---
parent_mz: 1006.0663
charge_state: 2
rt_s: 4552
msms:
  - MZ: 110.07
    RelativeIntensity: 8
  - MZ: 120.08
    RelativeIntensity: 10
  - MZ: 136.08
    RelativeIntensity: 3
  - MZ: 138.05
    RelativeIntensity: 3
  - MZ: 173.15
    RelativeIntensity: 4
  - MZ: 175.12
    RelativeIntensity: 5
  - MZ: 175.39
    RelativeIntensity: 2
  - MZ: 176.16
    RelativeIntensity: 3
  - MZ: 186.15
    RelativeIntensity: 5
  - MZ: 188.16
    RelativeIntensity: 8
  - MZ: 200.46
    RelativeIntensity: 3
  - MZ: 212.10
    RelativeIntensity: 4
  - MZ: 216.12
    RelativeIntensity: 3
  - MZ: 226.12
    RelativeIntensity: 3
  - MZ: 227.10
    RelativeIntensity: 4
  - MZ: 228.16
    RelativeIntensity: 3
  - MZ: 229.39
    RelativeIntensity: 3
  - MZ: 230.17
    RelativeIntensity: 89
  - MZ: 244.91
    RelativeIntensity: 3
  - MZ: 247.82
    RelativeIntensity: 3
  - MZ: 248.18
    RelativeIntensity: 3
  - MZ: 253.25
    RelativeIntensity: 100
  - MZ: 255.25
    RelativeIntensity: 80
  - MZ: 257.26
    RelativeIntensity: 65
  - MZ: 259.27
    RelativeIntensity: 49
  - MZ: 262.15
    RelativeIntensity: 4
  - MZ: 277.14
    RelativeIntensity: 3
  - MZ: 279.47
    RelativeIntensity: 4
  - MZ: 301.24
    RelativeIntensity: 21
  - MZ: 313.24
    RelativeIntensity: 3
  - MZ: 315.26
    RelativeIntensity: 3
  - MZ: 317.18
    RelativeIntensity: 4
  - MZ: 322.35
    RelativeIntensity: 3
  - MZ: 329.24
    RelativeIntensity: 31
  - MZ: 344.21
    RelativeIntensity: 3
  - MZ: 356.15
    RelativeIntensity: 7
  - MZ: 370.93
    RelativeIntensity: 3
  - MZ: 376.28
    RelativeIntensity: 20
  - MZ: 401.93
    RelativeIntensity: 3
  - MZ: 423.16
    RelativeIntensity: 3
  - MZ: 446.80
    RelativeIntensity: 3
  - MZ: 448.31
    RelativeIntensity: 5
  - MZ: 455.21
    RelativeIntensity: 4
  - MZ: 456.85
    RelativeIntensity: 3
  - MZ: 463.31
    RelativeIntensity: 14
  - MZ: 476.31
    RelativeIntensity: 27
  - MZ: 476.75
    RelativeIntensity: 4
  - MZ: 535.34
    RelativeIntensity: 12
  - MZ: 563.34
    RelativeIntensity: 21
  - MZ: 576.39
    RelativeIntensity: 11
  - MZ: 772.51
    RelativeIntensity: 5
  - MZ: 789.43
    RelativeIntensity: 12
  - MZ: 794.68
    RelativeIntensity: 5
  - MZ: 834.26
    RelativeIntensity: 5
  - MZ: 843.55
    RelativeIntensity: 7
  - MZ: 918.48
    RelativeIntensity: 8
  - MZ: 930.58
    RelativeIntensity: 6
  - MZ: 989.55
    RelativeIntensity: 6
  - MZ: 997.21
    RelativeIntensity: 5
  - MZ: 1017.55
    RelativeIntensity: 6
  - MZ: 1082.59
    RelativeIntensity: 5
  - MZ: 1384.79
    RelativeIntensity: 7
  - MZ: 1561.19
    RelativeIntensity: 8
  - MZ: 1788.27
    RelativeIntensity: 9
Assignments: y1 at 376.28, y2 at 463.31, y3 at 576.39, b1 at 329.24, b2 at 476.31, b3 at 563.34, b5 at 789.43, b6 at 918.48, b7 at 1017.55, y5-CH4SO at 772.51, y6-CH4SO at 843.55, y7-CH4SO at 930.58, y11-CH4SO at 1384.79, a1 at 301.24, a2 at 448.31, a3 at 535.34, a7 at 989.55, PEE internal at 356.15, PEEV internal at 455.21, F immonium at 120.08, tag ion at 230.17
Best candidate: [+229.1629]-VFSPEEVSAM[+15.9949]ILSK[+229.1629]
How sure: high, 99%
Could also be: n/a
Formula: C85[13C]8H153N17[15N]2O27S | Theoretical neutral mass: 2010.1113 Da | Precursor error: +3.3 ppm | Matched intensity: 42% | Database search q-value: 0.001 | Order taken from the database: P4-E5, S8-I11

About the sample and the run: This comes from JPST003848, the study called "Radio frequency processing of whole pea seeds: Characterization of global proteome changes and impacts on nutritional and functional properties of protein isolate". Species of origin: Lathyrus oleraceus subsp. oleraceus. Sample conditions: material: seed protein isolate. Peptides were produced with trypsin as the protease. The instrument in this experiment was Q Exactive.